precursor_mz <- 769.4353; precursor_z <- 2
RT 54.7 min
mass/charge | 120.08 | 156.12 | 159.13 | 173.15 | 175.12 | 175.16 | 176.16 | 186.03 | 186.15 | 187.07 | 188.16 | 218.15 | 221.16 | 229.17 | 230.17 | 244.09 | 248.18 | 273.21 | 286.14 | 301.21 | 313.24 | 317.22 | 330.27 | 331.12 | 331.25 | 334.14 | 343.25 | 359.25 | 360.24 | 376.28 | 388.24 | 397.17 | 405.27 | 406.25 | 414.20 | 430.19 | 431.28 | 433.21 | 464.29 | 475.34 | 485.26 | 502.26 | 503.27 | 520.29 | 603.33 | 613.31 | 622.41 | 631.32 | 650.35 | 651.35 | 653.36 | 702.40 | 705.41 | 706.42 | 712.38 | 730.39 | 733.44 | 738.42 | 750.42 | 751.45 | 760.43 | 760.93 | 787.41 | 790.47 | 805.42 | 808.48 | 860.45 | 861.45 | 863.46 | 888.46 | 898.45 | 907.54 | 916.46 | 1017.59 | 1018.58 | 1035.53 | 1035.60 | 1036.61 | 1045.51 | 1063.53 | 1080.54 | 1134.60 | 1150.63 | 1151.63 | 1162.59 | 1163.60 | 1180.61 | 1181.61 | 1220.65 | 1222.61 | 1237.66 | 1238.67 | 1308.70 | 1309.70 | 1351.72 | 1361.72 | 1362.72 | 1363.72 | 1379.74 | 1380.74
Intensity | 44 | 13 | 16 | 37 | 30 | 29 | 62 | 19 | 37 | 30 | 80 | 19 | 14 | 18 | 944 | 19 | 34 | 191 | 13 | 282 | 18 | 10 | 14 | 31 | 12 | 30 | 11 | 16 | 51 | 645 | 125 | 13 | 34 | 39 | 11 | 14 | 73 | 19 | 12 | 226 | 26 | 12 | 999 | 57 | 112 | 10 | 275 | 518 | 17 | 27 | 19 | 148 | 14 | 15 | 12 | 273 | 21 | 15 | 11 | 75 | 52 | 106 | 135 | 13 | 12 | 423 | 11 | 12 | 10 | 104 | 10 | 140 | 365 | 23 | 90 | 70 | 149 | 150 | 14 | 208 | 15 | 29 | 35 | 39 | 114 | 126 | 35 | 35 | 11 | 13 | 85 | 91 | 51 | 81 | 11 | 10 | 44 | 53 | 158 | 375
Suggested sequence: (+229.16)-ASDQVGEFVK(+229.16), probability 0.99
Modified residues: a TMT 6/10/11-plex tag on the N-terminus and a TMT 6/10/11-plex tag on K10
Formula: C63[13C]8H114N14[15N]2O21
Calculated mass: 1536.8554 Da
Precursor error: +0.5 ppm
Bond coverage: 9 of 9
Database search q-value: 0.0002
Protein: Adenylosuccinate lyase (Adsl, Q95SP9)
Location: 448-457
Organism: Drosophila melanogaster
Neutral mass: 1536.856 Da
Assigned peaks: y1 = 376.28 | y2 = 475.34 | y3 = 622.41 | y4 = 751.45 | y5 = 808.48 | y6 = 907.54 | y7 = 1035.60 | y8 = 1150.63 | y9 = 1237.66 | b1 = 301.21 | b2 = 388.24 | b3 = 503.27 | b4 = 631.32 | b5 = 730.39 | b6 = 787.41 | b7 = 916.46 | b8 = 1063.53 | b9 = 1162.59 | y1-NH3 = 359.25 | y4-H2O = 733.44 | y5-H2O = 790.47 | y7-H2O = 1017.59 | y7-NH3 = 1018.58 | b3-H2O = 485.26 | b4-H2O = 613.31 | b5-H2O = 712.38 | b7-H2O = 898.45 | b8-H2O = 1045.51 | a1 = 273.21 | a2 = 360.24 | a4 = 603.33 | a5 = 702.40 | a7 = 888.46 | a8 = 1035.53 | a9 = 1134.60 | precursor-H2O(2+) = 760.43 | internal GE = 187.07 | internal DQ = 244.09 | internal VGE = 286.14 | internal SDQ = 331.12 | internal GEF = 334.14 | internal QVGE = 414.20 | internal SDQV = 430.19 | internal VGEF = 433.21 | imm. F = 120.08 | tag ion = 230.17 | y7 13C = 1036.61 | y8 13C = 1151.63 | b9 13C = 1163.60 | y9 13C = 1238.67

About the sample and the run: In terms of species, the sample is from Drosophila melanogaster. Experimental condition: run type: fraction series; strain: w1118; material: thorax (skeletal muscle), male; mixed conditions: age 1 week and 8 weeks; fraction: 10. Protein digestion was performed with trypsin. These are HCD spectra acquired on Orbitrap Fusion.